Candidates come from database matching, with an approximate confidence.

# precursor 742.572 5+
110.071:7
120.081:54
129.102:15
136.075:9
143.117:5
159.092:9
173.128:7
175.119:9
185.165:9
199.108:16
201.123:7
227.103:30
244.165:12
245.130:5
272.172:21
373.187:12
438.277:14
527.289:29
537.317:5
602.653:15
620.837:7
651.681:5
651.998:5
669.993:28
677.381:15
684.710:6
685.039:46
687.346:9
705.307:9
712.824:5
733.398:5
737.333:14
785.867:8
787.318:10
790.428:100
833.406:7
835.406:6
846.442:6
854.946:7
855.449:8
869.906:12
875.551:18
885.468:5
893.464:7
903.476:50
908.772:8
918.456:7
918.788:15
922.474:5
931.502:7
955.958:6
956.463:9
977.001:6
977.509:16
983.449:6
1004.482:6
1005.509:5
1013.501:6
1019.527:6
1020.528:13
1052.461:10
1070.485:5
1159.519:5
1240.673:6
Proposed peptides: {"LSNPFQPSERSDDPVSFPEPELSYDPLKFSKR": 0.90}
Chemical formula: C167H250N42O54; Explained intensity: 62%; From protein: 4-hydroxy-3-methylbut-2-en-1-yl diphosphate synthase (flavodoxin) (ispG, B2UKT9); Location: 290-321; Species: Akkermansia muciniphila; Measured neutral mass: 3707.824 Da
Assigned peaks:
110.071:7 (?)
120.081:54 (imm F)
129.102:15 (?)
136.075:9 (imm Y)
143.117:5 (?)
159.092:9 (?)
173.128:7 (a2)
175.119:9 (y1)
185.165:9 (?)
199.108:16 (int(PE-28))
201.123:7 (b2)
227.103:30 (int(PE))
244.165:12 (?)
245.130:5 (int(PF))
272.172:21 (?)
373.187:12 (int(PFQ))
438.277:14 (y7^2+)
527.289:29 (y13^3+)
537.317:5 (y4)
602.653:15 (y15^3+)
620.837:7 (y10^2+)
651.681:5 (y16^3+)
651.998:5 (?)
669.993:28 (?)
677.381:15 (y11^2+)
684.710:6 (?)
685.039:46 (?)
687.346:9 (b6)
705.307:9 (int(PELSYD))
712.824:5 (?)
733.398:5 (y12-17^2+)
737.333:14 (b13^2+)
785.867:8 (b14^2+)
787.318:10 (?)
790.428:100 (y13^2+)
833.406:7 (?)
835.406:6 (?)
846.442:6 (y14-17^2+)
854.946:7 (y14^2+)
855.449:8 (y14^2+ isotope)
869.906:12 (b16-18^2+)
875.551:18 (y7)
885.468:5 (?)
893.464:7 (?)
903.476:50 (y15^2+)
908.772:8 (?)
918.456:7 (?)
918.788:15 (?)
922.474:5 (?)
931.502:7 (?)
955.958:6 (?)
956.463:9 (?)
977.001:6 (y16^2+)
977.509:16 (?)
983.449:6 (b9-17)
1004.482:6 (?)
1005.509:5 (?)
1013.501:6 (?)
1019.527:6 (?)
1020.528:13 (y17^2+)
1052.461:10 (?)
1070.485:5 (?)
1159.519:5 (?)
1240.673:6 (y10)

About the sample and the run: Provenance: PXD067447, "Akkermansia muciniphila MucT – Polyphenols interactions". The specimen is from Akkermansia muciniphila ATCC BAA-835. Sample conditions: strain: MucT (ATCC BAA-835); material: cells; medium: basal medium; treatment: vehicle control; time: 21 h. Digestion of the proteins employed trypsin. Spectra from Orbitrap Exploris 480, fragmentation method HCD.